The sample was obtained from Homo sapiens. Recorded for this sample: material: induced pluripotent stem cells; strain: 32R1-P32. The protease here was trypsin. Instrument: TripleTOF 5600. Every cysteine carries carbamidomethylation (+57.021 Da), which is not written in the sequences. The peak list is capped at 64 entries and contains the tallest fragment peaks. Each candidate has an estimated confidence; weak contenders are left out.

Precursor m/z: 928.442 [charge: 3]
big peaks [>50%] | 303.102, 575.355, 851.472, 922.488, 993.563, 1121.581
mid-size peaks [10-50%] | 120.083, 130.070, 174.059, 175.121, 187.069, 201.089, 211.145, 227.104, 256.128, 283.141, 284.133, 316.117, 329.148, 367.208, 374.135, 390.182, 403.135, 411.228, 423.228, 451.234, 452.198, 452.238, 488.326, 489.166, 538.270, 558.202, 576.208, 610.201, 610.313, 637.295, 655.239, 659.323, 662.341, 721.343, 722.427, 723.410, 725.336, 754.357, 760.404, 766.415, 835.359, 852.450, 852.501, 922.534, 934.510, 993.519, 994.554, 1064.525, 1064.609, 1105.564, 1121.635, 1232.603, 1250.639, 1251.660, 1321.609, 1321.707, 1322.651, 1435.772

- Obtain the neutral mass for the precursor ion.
  2782.304 Da; that is (m/z − 1.00728) times 3.

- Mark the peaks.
  y11 at 1121.581 | y8 at 922.488 | b2 at 303.102 | y7 at 851.472 | y5 at 575.355 | b5 at 576.208 | y12 at 1250.639 | y4 at 488.326 | b3 at 374.135 | y13 at 1321.707 | b4 at 489.166 | y6 at 722.427 | y15++ at 766.415 | b1 at 174.059 | y9 at 993.519 | imm F at 120.083 | int(EPLA) at 411.228 | int(AGPG) at 283.141 | int(PAGPGA) at 451.234 | int(EAD) at 316.117 | int(EA) at 201.089 | b6-H2O at 655.239 | y12-H2O at 1232.603 | int(PE) at 227.104 | y1 at 175.121 | int(PL) at 211.145 | int(AEGA) at 329.148

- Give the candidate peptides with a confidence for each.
  (ac)-MEADSPAGPGAPEPLAEGAAAEFSSLLR (confidence 99%)

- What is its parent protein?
  Solute carrier family 35 member F2 (SLC35F2, Q8IXU6), residues 1 to 28.

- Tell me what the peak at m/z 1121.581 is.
  The signal at m/z 1121.581 corresponds to y11, namely the last 11 residues (GAAAEFSSLLR), charge 1+.

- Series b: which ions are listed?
  b1, b2, b3, b4 and b5.

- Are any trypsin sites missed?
  Zero missed sites.